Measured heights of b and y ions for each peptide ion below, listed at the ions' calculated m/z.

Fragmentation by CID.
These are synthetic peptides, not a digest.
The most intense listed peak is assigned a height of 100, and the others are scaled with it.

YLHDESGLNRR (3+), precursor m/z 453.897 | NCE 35
166.114	1	y2^2
175.119	1	y1
207.610	1	b3^2
223.135	1	y3^2
265.124	1	b4^2
277.155	5	b2
279.677	1	y4^2
308.188	1	y5^2
331.220	1	y2
351.704	8	y6^2
373.161	1	b6^2
401.672	1	b7^2
414.214	5	b3
416.225	8	y7^2
445.263	1	y3
458.214	1	b8^2
473.739	14	y8^2
515.235	1	b9^2
529.241	1	b4
542.268	100	y9^2
558.347	1	y4
593.286	1	b10^2
598.810	8	y10^2
615.369	1	y5
658.283	2	b5
702.401	1	y6
745.315	1	b6
802.337	1	b7
831.443	1	y7
915.421	1	b8

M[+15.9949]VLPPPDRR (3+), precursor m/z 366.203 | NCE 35
166.114	13	y2^2
175.119	6	y1
247.111	20	b2
272.154	5	y4^2
320.680	19	y5^2
331.220	10	y2
360.195	64	b3
369.206	5	y6^2
425.748	100	y7^2
446.247	1	y3
457.248	13	b4
475.283	21	y8^2
543.300	3	y4
554.301	1	b5
640.353	2	y5
651.353	1	b6
737.405	1	y6
766.380	1	b7
922.482	1	b8

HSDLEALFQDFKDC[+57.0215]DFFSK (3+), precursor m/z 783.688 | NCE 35
225.098	1	b2
227.108	1	b4^2
234.145	2	y2
291.630	1	b5^2
322.158	2	y5^2
327.148	1	b6^2
340.125	2	b3
381.213	3	y3
402.173	1	y6^2
453.209	3	b4
457.224	3	b8^2
459.687	2	y7^2
521.254	3	b9^2
523.734	3	y8^2
528.282	19	y4
582.252	7	b5
597.268	18	y9^2
643.309	4	y5
652.301	12	b11^2
653.289	12	b6
654.782	10	y10^2
716.349	9	b12^2
718.811	9	y11^2
766.373	100	b7
792.345	6	y12^2
803.339	9	y6
848.887	4	y13^2
853.878	2	b14^2
884.406	12	y14^2
911.391	24	b15^2
913.441	9	b8
918.366	18	y7
948.927	6	y15^2
984.925	3	b16^2
1005.469	15	y16^2
1041.500	4	b9
1046.461	10	y8
1062.983	34	y17^2
1101.975	10	b18^2
1106.499	41	y18^2
1156.527	10	b10
1193.530	7	y9
1303.595	3	b11
1308.557	5	y10
1431.690	1	b12
1436.615	2	y11
1546.717	1	b13
1583.683	2	y12

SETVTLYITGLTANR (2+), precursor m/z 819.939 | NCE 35
289.162	5	y2
318.130	1	b3
360.199	16	y3
417.198	2	b4
423.246	1	y8^2
461.247	50	y4
518.246	3	b5
561.319	1	y10^2
574.331	21	y5
611.843	1	y11^2
631.330	100	b6
631.352	100	y6
661.377	2	y12^2
711.901	4	y13^2
732.400	51	y7
776.422	17	y14^2
794.393	13	b7
845.484	36	y8
907.477	14	b8
1008.525	91	b9
1008.547	91	y9
1065.546	8	b10
1121.631	12	y10
1178.630	23	b11
1222.679	17	y11
1279.678	14	b12
1321.747	2	y12
1350.715	2	b13
1422.795	1	y13
1464.758	3	b14

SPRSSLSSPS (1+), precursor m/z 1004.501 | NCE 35
341.193	7	b3
377.167	1	y4
428.225	5	b4
515.257	3	b5
577.283	1	y6
628.341	7	b6
664.315	1	y7
715.373	12	b7
802.405	31	b8
820.416	100	y8
899.458	18	b9
917.469	42	y9

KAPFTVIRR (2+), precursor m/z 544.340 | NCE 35
175.119	27	y1
200.139	5	b2
272.190	3	y4^2
273.158	1	b5^2
297.192	1	b3
322.692	2	b6^2
322.714	2	y5^2
331.220	2	y2
379.234	5	b7^2
396.248	6	y6^2
444.774	100	y7^2
457.285	4	b8^2
480.293	43	y8^2
543.373	1	y4
644.377	20	b6
644.420	20	y5
757.461	3	b7
791.489	2	y6
888.541	9	y7
913.562	28	b8
959.578	15	y8

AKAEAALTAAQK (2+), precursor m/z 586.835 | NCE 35
200.139	15	b2
271.176	5	b3
275.171	2	y2
316.192	1	y6^2
328.192	1	b7^2
346.208	5	y3
378.716	1	b8^2
387.229	1	y8^2
400.219	9	b4
414.235	1	b9^2
417.246	11	y4
449.753	1	b10^2
451.751	1	y9^2
471.256	11	b5
487.269	1	y10^2
513.783	1	b11^2
518.293	23	y5
542.293	13	b6
551.317	15	y11^2
631.377	23	y6
655.377	15	b7
702.414	34	y7
756.425	10	b8
773.452	39	y8
827.462	8	b9
898.499	6	b10
902.494	33	y9
973.531	100	y10
1026.558	11	b11